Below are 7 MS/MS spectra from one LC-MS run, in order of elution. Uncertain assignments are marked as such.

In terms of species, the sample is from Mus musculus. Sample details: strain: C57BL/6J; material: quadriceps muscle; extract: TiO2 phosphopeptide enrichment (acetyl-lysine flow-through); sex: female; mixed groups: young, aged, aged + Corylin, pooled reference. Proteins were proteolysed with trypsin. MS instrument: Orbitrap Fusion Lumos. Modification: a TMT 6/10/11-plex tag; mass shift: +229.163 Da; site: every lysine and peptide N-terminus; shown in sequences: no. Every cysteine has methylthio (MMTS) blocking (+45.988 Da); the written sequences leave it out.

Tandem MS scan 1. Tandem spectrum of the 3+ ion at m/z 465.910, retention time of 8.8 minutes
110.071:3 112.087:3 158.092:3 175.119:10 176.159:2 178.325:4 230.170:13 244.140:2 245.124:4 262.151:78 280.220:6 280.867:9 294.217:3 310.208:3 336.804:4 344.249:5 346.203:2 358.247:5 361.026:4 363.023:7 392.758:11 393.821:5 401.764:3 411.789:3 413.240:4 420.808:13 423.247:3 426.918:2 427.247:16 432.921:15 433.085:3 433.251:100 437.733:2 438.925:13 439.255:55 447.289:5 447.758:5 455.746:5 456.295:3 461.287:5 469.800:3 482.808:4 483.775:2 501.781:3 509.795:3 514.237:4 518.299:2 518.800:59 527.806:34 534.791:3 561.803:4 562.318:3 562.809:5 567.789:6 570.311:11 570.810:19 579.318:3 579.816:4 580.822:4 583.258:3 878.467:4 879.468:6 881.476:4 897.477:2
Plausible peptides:
1. KQS(ph)HDSR - almost certain
Marked peaks: 110.07 [imm. H], 112.09 [imm. R-NH3], 158.09 [y1-NH3], 175.12 [y1], 230.17 [cleaved tag], 244.14 [y2-H2O], 245.12 [y2-NH3], 262.15 [y2], 294.22 [b1^2+], 358.25 [b2^2+], 392.76 [b3-H3PO4^2+], 433.25 [precursor-H3PO4^3+], 461.29 [b4-H3PO4^2+], 514.24 [y4], 518.80 [b5-H3PO4^2+], 562.32 [b6-H3PO4^2+], 567.79 [b5^2+], 583.26 [y5-H3PO4]

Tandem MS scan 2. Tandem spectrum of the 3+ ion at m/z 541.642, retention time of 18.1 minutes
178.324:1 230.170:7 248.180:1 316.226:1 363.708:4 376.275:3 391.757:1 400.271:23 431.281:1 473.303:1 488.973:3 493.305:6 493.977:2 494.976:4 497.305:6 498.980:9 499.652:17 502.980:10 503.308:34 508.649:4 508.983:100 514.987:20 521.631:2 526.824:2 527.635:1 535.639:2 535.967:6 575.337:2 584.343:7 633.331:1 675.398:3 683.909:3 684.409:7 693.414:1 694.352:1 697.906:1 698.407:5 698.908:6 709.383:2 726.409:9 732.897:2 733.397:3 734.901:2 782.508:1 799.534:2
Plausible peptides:
1. SRPSS(ph)PAVRK - more likely than not
2. SRPS(ph)SPAVRK - less likely
Same sequence; the site is what is uncertain.
Marked peaks, assuming the first: 230.17 [cleaved tag], 316.23 [y3^2+], 363.71 [b5-H3PO4^2+], 376.28 [y1], 391.76 [y5-NH3^2+], 400.27 [y5^2+], 473.30 [b2], 508.98 [precursor-H3PO4^3+], 526.82 [y8-H3PO4^2+], 535.64 [precursor-H2O^3+], 535.97 [precursor-NH3^3+], 575.34 [b9-H3PO4^2+], 726.41 [b5-H3PO4], 782.51 [y5-NH3], 799.53 [y5]

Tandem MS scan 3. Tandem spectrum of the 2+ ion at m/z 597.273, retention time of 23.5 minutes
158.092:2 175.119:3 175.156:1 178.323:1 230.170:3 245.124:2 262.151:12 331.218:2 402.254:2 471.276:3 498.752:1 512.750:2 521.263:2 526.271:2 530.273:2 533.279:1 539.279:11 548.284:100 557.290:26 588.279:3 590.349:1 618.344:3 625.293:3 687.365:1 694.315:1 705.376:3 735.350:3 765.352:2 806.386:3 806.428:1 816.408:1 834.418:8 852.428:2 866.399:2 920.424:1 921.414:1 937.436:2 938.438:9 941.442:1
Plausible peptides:
1. TAS(ph)FSESR - almost certain
Marked peaks: 158.09 [y1-NH3], 175.12 [y1], 230.17 [cleaved tag], 245.12 [y2-NH3], 262.15 [y2], 331.22 [b1], 402.25 [b2], 471.28 [b3-H3PO4], 548.28 [precursor-H3PO4^2+], 618.34 [b4-H3PO4], 625.29 [y5], 694.32 [y6-H3PO4], 705.38 [b5-H3PO4], 765.35 [y7-H3PO4], 834.42 [b6-H3PO4]

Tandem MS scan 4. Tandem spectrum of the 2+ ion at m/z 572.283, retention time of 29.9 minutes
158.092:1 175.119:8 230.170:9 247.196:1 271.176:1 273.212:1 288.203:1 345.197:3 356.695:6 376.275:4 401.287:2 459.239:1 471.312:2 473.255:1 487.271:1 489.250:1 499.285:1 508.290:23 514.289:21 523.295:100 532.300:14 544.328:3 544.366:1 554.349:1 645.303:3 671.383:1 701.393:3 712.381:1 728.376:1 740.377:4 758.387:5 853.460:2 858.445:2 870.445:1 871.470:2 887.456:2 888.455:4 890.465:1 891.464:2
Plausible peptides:
1. DSGS(ph)SLIR - about even
2. DSGSS(ph)LIR - about even
Same sequence; the site is what is uncertain.
Marked peaks, assuming the first: 158.09 [y1-NH3], 175.12 [y1], 230.17 [cleaved tag], 271.18 [y2-NH3], 288.20 [y2], 345.20 [b1], 401.29 [y3], 489.25 [b3], 523.30 [precursor-H3PO4^2+], 645.30 [b5-H3PO4], 701.39 [y7-H3PO4], 758.39 [b6-H3PO4], 871.47 [b7-H3PO4]

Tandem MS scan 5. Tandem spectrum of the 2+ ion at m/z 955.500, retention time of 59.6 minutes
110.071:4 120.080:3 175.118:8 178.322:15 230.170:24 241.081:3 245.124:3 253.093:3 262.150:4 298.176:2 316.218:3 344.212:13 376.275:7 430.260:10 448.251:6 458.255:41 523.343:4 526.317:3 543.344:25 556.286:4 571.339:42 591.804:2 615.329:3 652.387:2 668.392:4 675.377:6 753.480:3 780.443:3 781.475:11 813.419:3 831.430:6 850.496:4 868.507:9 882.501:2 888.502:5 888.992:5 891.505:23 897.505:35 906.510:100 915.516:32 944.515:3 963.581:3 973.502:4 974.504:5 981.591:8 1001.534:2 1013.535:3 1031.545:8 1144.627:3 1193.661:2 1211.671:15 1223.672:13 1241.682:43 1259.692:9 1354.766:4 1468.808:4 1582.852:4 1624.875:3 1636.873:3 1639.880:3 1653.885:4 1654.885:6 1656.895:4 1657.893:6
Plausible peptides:
1. NNLPISISS(ph)NISVSR - more likely than not
2. NNLPISIS(ph)SNISVSR - less likely
Same sequence; the site is what is uncertain.
Marked peaks, assuming the first: 175.12 [y1], 230.17 [cleaved tag], 245.12 [y2-NH3], 262.15 [y2], 298.18 [int. PIS], 316.22 [a1], 344.21 [b1], 430.26 [a2], 448.25 [y4], 458.26 [b2], 543.34 [a3], 571.34 [b3], 668.39 [b4], 675.38 [y6], 753.48 [a5], 781.48 [b5], 831.43 [y8-H3PO4], 850.50 [b6-H2O], 868.51 [b6], 906.51 [precursor-H3PO4^2+], 944.52 [y9-H3PO4], 963.58 [b7-H2O], 981.59 [b7], 1031.55 [y10-H3PO4], 1144.63 [y11-H3PO4], 1241.68 [y12-H3PO4], 1354.77 [y13-H3PO4], 1468.81 [y14-H3PO4]

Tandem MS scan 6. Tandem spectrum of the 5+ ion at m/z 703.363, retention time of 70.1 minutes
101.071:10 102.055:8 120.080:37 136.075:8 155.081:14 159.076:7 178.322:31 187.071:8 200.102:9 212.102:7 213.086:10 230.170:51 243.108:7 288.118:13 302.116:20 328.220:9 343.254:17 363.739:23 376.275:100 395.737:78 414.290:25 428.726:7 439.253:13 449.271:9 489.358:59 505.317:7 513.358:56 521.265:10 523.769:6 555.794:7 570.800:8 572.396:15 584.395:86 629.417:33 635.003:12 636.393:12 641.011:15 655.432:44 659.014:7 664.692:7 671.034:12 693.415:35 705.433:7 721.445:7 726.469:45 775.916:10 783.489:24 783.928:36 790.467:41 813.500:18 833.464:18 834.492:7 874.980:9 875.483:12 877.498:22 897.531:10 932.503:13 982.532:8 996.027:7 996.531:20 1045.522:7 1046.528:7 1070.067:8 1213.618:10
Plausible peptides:
1. IAVAAQNCYKVT(ph)NGAFTGEISPGM(ox)IK - highly likely
2. IAVAAQNCYKVTNGAFT(ph)GEISPGM(ox)IK - less likely
Same sequence; the site is what is uncertain.
Marked peaks, assuming the first: 101.07 [imm. Q], 102.06 [imm. E], 120.08 [imm. F], 136.08 [imm. Y], 155.08 [int. PG], 159.08 [int. TG], 187.07 [int. GE], 200.10 [int. AQ], 230.17 [cleaved tag], 243.11 [int. QN], 288.12 [int. TGE], 302.12 [int. PGM(ox)], 343.25 [b1], 363.74 [y5-CH4SO^2+], 376.28 [y1], 395.74 [y5^2+], 414.29 [b2], 439.25 [y6^2+], 489.36 [y2], 513.36 [b3], 572.40 [y3-CH4SO], 584.40 [b4], 629.42 [y4-CH4SO], 636.39 [y3], 655.43 [b5], 693.42 [y4], 726.47 [y5-CH4SO], 783.49 [b6], 783.93 [b10^2+], 790.47 [y5], 813.50 [y6-CH4SO], 833.46 [b11^2+], 874.98 [b12-H3PO4^2+], 875.48 [b12-H3PO4^2+ 13C], 877.50 [y6], 897.53 [b7], 996.03 [b15-H3PO4^2+], 1046.53 [b8]

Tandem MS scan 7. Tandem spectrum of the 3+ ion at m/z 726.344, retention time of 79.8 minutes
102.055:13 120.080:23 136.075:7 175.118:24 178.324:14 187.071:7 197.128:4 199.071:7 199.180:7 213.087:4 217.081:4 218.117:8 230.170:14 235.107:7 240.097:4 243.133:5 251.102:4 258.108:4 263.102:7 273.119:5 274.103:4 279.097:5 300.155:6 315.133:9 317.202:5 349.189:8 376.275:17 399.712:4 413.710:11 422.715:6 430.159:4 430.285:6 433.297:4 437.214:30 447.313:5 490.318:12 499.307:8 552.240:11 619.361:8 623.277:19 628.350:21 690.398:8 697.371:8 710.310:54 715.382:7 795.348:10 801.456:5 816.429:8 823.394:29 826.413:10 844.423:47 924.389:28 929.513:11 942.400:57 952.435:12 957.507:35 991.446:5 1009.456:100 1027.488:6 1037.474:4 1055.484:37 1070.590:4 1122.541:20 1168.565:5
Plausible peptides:
1. SLS(ph)ESELIGELSADFDR - almost certain
Marked peaks: 102.06 [imm. E], 120.08 [imm. F], 175.12 [y1], 187.07 [int. GE], 199.07 [int. ES-H2O], 217.08 [int. ES], 230.17 [cleaved tag], 235.11 [int. DF-CO], 243.13 [int. EL], 263.10 [int. DF], 273.12 [y2-NH3], 274.10 [int. SAD], 300.16 [int. IGE], 317.20 [b1], 430.29 [b2], 437.21 [y3], 499.31 [b3-H3PO4], 552.24 [y4], 623.28 [y5], 628.35 [b4-H3PO4], 710.31 [y6], 715.38 [b5-H3PO4], 795.35 [b5-H2O], 823.39 [y7], 844.42 [b6-H3PO4], 924.39 [b6-H2O], 942.40 [b6], 952.44 [y8], 957.51 [b7-H3PO4], 991.45 [y9-H2O], 1009.46 [y9], 1027.49 [a7], 1037.47 [b7-H2O], 1055.48 [b7], 1070.59 [b8-H3PO4], 1122.54 [y10], 1168.57 [b8]